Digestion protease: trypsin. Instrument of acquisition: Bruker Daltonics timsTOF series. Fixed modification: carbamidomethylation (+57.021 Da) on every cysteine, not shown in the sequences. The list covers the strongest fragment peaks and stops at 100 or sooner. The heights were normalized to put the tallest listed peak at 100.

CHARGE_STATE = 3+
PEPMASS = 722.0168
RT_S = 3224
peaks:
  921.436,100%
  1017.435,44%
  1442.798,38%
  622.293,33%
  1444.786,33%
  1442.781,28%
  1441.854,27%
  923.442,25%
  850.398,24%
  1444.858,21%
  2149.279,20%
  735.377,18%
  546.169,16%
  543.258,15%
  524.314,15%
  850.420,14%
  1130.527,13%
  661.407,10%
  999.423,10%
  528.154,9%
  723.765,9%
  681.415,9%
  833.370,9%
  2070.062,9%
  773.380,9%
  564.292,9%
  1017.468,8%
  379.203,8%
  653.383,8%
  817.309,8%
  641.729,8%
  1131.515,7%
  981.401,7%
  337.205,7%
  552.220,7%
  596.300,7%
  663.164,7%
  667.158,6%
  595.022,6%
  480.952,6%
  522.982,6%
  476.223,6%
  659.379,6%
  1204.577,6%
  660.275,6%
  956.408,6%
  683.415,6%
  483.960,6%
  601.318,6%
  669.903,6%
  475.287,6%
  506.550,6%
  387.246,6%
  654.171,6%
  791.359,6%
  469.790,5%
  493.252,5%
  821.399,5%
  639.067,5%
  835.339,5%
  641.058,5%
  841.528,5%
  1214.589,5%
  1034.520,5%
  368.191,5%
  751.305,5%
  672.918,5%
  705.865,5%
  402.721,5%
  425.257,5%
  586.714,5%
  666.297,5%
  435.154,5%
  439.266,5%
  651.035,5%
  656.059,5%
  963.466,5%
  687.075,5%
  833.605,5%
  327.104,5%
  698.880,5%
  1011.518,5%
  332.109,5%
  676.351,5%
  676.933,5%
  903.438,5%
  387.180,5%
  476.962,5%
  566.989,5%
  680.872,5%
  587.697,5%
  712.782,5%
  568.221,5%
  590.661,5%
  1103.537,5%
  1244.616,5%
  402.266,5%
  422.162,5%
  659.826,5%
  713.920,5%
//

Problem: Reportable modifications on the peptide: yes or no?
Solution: Nope.

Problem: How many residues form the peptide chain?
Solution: 20 residues long.

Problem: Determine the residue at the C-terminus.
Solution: Arginine, symbol R.

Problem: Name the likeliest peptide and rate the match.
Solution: {"ISTGIEDGEDLIADLENGFR": "99%"}

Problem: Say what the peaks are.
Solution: 368.191: y6++, 379.203: y3, 476.223: y4-NH3, 493.252: y4, 601.318: b6, 622.293: y5, 735.377: y6, 773.380: b8, 833.370: y7-NH3, 850.398: y7, 903.438: y16++, 921.436: y8, 923.442: y17-NH3++, 999.423: b10-H2O, 1017.435: b10, 1017.468: y19-NH3++, 1034.520: y9, 1130.527: b11, 1244.616: y11-H2O

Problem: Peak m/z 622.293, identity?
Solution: That peak, m/z 622.293, is y5: the last 5 residues (ENGFR), charge 1+.

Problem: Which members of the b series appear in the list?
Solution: b6, b8, b10 and b11.